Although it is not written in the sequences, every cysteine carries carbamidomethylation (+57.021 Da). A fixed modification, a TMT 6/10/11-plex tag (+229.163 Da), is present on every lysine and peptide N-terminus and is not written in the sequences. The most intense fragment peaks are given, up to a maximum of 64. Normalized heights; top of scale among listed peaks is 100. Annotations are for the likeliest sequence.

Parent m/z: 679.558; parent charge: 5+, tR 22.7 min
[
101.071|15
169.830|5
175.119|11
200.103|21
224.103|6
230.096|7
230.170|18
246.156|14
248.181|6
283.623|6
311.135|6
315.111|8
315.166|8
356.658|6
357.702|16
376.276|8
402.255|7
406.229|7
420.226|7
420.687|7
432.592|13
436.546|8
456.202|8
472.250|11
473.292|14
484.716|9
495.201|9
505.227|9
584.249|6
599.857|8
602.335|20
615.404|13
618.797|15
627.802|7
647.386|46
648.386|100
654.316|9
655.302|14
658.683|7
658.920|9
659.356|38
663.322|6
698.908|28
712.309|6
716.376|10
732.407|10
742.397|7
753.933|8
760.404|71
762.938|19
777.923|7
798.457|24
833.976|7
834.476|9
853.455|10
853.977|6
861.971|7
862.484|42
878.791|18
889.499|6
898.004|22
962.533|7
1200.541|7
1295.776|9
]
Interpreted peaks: [(175.119, "y1+ +R"), (246.156, "y2+ +A"), (472.250, "y4+ +PE"), (599.857, "y9++"), (648.386, "y10++ +P"), (432.592, "y10+++"), (698.908, "y11++ +T"), (762.938, "y12++ +Q"), (798.457, "y13++ +A"), (833.976, "y14++ +A"), (862.484, "y15++ +G"), (898.004, "y16++ +A"), (878.791, "y24+++"), (402.255, "b2+ +TA"), (473.292, "b3+ +A"), (602.335, "b4+ +E"), (659.356, "b5+ +G"), (760.404, "b6+ +T"), (753.933, "y12-H2O++"), (853.977, "y15-NH3++"), (889.499, "y16-NH3++"), (742.397, "b6-H2O+"), (732.407, "a6+"), (200.103, "int(AQ)"), (315.111, "int(PCG)"), (584.249, "int(PCGPTA)"), (101.071, "Imm-Q"), (230.170, "intact tag"), (834.476, "y14++ isotope")]
Candidates:
1. TAAEGTPCGPTAQQAGAAQTPQAAVKPEAR - 0.99
Mods: only the fixed ones
Calculated monoisotopic mass: 3392.7512 Da
Share of listed intensity explained: 64%
Observed mass: 3392.754 Da
Order taken from the database: T1-A2, P7-Q14, Q22-K26, P27-E28

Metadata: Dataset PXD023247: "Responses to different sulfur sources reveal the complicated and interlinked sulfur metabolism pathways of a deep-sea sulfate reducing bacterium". This sample is of Oceanidesulfovibrio marinus origin. Sample details: run type: fraction series; strain: CS1; material: cells. Proteins were cut into peptides with trypsin. Acquisition details: instrument Q Exactive Plus, fragmentation HCD.